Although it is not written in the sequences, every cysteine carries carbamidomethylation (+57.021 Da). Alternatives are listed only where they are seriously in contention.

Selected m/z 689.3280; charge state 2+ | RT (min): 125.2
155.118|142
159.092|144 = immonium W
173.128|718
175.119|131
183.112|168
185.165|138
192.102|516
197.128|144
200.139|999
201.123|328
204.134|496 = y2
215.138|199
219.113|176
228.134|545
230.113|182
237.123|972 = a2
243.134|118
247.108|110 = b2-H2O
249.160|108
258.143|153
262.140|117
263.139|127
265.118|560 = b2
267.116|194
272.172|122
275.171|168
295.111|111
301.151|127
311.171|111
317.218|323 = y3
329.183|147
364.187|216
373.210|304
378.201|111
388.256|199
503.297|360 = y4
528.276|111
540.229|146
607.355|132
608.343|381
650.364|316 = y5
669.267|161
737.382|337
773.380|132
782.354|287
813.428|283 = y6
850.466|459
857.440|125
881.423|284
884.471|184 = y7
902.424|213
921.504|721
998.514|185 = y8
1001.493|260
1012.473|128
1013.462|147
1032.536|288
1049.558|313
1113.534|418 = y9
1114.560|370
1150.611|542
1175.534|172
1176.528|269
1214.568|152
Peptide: YTDNAYFWLGK
Match confidence: 99%
Chemical formula: C67H88N14O18
Error: +1.0 ppm
Source protein: Ancillary SecYEG translocon subunit/Cell division coordinator CpoB TPR domain-containing protein (aq_1247, O67290)
Location: 126-136
Taxon: Aquifex aeolicus
Observed mass: 1376.641 Da
Residues whose order the peaks leave open: Y1-T2, G10-K11
Looks chimeric with: NLTQALEGYIQK, 2+, precursor 689.37. Ions: 228.134 (b2), 275.171 (y2), 329.183 (b3), 388.256 (y3), 528.276 (b5), 608.343 (y5), 737.382 (y6), 850.466 (y7), 921.504 (y8), 1049.558 (y9), 1150.611 (y10)

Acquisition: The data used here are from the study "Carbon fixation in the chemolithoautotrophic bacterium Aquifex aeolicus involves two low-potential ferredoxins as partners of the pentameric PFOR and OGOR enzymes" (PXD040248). Source species: Aquifex aeolicus. Shotgun proteomic profiling of the chemolithoautotrophic hyperthermophile Aquifex aeolicus grown on hydrogen, thiosulfate and CO2, to check which carbon fixation enzymes (reverse TCA cycle, putative Wood-Ljungdahl-like pathway) are produced. These two runs are duplicate total-protein extracts prepared with the S-Trap method; there is no experimental contrast. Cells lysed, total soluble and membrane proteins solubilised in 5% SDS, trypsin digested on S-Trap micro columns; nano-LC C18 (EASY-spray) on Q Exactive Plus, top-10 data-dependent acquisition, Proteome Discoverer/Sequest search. Sample conditions: strain: VF5; material: cells; medium: SME mineral medium with thiosulfate under H2/CO2; time: late exponential phase; extract: total protein extract (5% SDS), S-Trap digestion. The proteins had been digested by trypsin. Dissociation method: HCD.